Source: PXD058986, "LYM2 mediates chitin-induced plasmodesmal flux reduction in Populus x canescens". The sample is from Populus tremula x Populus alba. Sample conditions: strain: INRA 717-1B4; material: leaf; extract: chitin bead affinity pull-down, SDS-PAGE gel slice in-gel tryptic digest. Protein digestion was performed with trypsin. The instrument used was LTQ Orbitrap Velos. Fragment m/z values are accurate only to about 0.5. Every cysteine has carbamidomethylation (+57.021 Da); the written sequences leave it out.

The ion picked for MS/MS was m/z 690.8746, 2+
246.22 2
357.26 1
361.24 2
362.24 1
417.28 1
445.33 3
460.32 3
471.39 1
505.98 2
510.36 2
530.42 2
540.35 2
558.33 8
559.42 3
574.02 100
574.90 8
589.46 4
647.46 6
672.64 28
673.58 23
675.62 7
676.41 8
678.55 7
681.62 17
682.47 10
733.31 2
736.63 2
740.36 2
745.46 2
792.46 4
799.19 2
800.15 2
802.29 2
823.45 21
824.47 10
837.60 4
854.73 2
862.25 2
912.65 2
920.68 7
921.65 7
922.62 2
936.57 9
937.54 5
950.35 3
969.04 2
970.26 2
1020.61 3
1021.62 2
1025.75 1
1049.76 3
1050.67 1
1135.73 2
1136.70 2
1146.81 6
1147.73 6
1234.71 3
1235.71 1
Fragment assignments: 246.22 = y2 +VK; 361.24 = y3 +D; 460.32 = y4 +V; 589.46 = y5 +E; 676.41 = y6 +S; 823.45 = y7 +F; 936.57 = y8 +L; 1049.76 = y9 +L; 1146.81 = y10 +P; 574.02 = y10++; 445.33 = b4; 558.33 = b5 +L; 792.46 = b7 +FS; 921.65 = b8 +E; 1020.61 = b9 +V; 1135.73 = b10 +D; 1234.71 = b11 +V; 540.35 = b5-H2O; 530.42 = a5; 559.42 = b5 iso1; 824.47 = y7 iso1; 922.62 = b8 iso1; 937.54 = y8 iso1; 1021.62 = b9 iso1; 1050.67 = y9 iso1; 1136.70 = b10 iso1; 1235.71 = b11 iso1
Likeliest peptide: FSPLLFSEVDVK
Confidence: 0.99
Mods: none
Molecular formula: C66H101N13O19
Precursor error: +0.7 ppm
Matched intensity: 58%
Order not shown by the fragments: F1-S2